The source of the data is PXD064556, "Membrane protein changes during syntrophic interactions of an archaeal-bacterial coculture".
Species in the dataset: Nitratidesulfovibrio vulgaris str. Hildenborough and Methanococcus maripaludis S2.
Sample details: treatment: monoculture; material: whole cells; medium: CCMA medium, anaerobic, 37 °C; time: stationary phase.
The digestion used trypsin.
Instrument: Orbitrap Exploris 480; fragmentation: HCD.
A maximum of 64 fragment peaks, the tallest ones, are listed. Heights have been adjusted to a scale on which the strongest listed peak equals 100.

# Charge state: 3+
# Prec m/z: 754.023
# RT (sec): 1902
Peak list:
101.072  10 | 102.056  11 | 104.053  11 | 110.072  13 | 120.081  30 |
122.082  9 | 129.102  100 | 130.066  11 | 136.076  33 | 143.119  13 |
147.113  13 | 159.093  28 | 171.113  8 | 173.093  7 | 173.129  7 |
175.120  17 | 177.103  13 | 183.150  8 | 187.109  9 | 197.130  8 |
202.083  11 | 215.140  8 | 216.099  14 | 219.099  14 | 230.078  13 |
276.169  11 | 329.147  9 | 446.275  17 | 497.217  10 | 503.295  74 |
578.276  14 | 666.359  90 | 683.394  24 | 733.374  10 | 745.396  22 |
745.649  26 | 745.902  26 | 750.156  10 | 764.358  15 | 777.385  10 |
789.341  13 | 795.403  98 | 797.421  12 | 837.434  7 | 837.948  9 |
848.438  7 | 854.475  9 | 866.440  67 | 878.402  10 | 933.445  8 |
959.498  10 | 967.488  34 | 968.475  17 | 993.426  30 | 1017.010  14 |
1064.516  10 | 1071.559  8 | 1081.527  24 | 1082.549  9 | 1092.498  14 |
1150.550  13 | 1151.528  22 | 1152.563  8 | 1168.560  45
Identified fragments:
mz,ion
795.403,y7
666.359,y6
503.295,y5
866.440,y8
1168.560,y11
967.488,y9
136.076,imm(Y)
120.081,imm(F)
993.426,b8
159.093,imm(W)
1081.527,y10
1151.528,y11-17
446.275,y4
175.120,y1
764.358,b6
578.276,b5
1092.498,b9
216.099,int NT
143.119,int GL-28
789.341,b14-17(2+)
1150.550,y11-18
177.103,a2
230.078,int ND
202.083,int SN
102.056,imm(E)
104.053,imm(M)
276.169,y2
777.385,y7-18
497.217,b8(2+)
878.402,b7
329.147,int NDV
187.109,int VS
215.140,int LT
197.130,int LT-18
171.113,int GL
173.093,int TA
848.438,y8-18
Leading candidate: GFKNMWNDVSNTAEYGGLTR
P(correct): 0.99
Runners-up: n/a
Explained intensity: 67%
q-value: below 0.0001
Protein: Ketol-acid reductoisomerase (NADP(+)) (ilvC, Q6LZH4)
Protein's organism: Methanococcus maripaludis
Order taken from the database: G1-M5, G17-L18